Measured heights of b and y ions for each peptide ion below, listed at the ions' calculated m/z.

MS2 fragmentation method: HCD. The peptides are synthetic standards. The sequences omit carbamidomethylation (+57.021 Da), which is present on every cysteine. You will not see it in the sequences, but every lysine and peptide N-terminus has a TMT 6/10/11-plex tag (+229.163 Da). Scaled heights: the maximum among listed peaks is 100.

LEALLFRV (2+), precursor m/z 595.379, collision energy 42
118.086,3% (y1)
274.187,9% (y2)
343.254,27% (b1)
421.256,6% (y3)
472.297,41% (b2)
534.340,5% (y4)
536.839,10% (b7 2+)
543.334,88% (b3)
647.424,4% (y5)
656.418,100% (b4)
718.461,20% (y6)
769.502,45% (b5)
847.504,12% (y7)
916.570,8% (b6)

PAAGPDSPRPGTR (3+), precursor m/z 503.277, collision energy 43
175.119,40% (y1)
215.624,6% (y4 2+)
276.167,2% (y2)
333.188,4% (y3)
342.201,10% (y6 2+)
385.717,100% (y7 2+)
398.260,37% (b2)
430.241,72% (y4)
469.297,35% (b3)
520.268,9% (y10 2+)
526.319,55% (b4)
555.786,10% (y11 2+)
591.305,8% (y12 2+)
623.371,6% (b5)
667.357,14% (b12 2+)
683.395,3% (y6)
738.398,39% (b6)
770.427,10% (y7)
825.430,8% (b7)

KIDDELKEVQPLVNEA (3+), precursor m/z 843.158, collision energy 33
219.098,3% (y2)
294.218,2% (b1 2+)
333.140,12% (y3)
408.273,18% (b3 2+)
432.209,3% (y4)
465.787,18% (b4 2+)
530.308,5% (b5 2+)
586.850,3% (b6 2+)
587.428,2% (b1)
642.346,18% (y6)
700.512,2% (b2)
765.479,13% (b7 2+)
815.539,7% (b3)
830.000,32% (b8 2+)
879.534,40% (b9 2+)
930.566,8% (b4)
943.564,100% (b10 2+)
992.090,7% (b11 2+)
1048.632,33% (b12 2+)
1059.609,2% (b5)
1098.166,13% (b13 2+)
1155.188,5% (b14 2+)

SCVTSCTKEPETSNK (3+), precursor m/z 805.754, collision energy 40
317.202,27% (b1)
376.276,36% (y1)
477.233,51% (b2)
490.319,22% (y2)
576.301,28% (b3)
577.351,28% (y3)
677.349,29% (b4)
678.398,44% (y4)
691.862,21% (b8 2+)
695.901,6% (y8 2+)
756.384,39% (b9 2+)
764.381,15% (b5)
804.910,5% (b10 2+)
807.441,16% (y5)
826.440,6% (y10 2+)
869.431,13% (b11 2+)
869.956,16% (y11 2+)
904.494,100% (y6)
920.480,12% (y12 2+)
924.412,12% (b6)
1025.459,11% (b7)
1033.536,17% (y7)
1511.760,4% (b9)

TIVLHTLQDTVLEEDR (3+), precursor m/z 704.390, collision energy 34
175.119,32% (y1)
290.146,21% (y2)
331.218,5% (b1)
397.260,78% (b5 2+)
419.188,13% (y3)
444.302,13% (b2)
447.784,100% (b6 2+)
504.326,15% (b7 2+)
543.370,43% (b3)
548.231,12% (y4)
568.355,20% (b8 2+)
625.869,26% (b9 2+)
656.454,95% (b4)
661.315,25% (y5)
676.393,10% (b10 2+)
725.927,5% (b11 2+)
728.357,6% (y12 2+)
760.384,12% (y6)
782.469,1% (b12 2+)
793.513,11% (b5)
846.990,2% (b13 2+)
861.431,22% (y7)
894.561,2% (b6)
969.025,1% (b15 2+)
976.458,24% (y8)
1104.517,26% (y9)
1217.601,14% (y10)
1318.649,10% (y11)